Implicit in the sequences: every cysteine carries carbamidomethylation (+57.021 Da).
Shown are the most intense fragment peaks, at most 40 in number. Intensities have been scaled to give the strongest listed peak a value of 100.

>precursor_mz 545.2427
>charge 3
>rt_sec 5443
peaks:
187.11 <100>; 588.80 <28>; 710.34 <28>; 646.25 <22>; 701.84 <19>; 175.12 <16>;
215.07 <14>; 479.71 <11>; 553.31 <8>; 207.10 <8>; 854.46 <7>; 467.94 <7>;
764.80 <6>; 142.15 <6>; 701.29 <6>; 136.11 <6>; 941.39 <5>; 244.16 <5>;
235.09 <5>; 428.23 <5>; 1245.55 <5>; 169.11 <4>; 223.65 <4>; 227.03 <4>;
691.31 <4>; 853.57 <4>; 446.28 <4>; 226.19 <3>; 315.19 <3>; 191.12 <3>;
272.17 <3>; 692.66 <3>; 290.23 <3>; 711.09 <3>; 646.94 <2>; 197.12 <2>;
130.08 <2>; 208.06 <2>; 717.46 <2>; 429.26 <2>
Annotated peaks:
Y immonium	136.11
y1	175.12
a2	187.11
b2-H2O	197.12
b2	215.07
y3++	223.65
y2-H2O	272.17
y2	290.23
a3	315.19
y3-H2O	428.23
y3	446.28
y7++	479.71
y8++	553.31
y9++	588.80
y10++	646.25
y5-NH3	691.31
y11-H2O++	701.29
y11++	710.34
y6-NH3	854.46
y7-NH3	941.39
Top hit: DVQDAFSYFDRDR (prob. 99%)
Elemental formula: C71H100N20O25
Calculated monoisotopic mass: 1632.7168 Da
Precursor error: -6.5 ppm
Intensity explained: 74%
Backbone bonds with an ion: 8 of 12
Protein: EF-hand domain-containing protein (AB1Y20_017357, A0AB34JK93)
Taxon: Prymnesium parvum
Observed mass: 1632.706 Da

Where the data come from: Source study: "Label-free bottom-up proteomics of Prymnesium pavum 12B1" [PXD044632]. Origin (species): Prymnesium parvum. Sample conditions: strain: 12B1; material: lyophilized cell pellet; extract: tryptic peptides (urea/SDS lysate). Enzyme: trypsin. Fragmentation was carried out by HCD, with Orbitrap Fusion as the instrument. Fragments were measured at unit resolution, so match them within 0.5 m/z.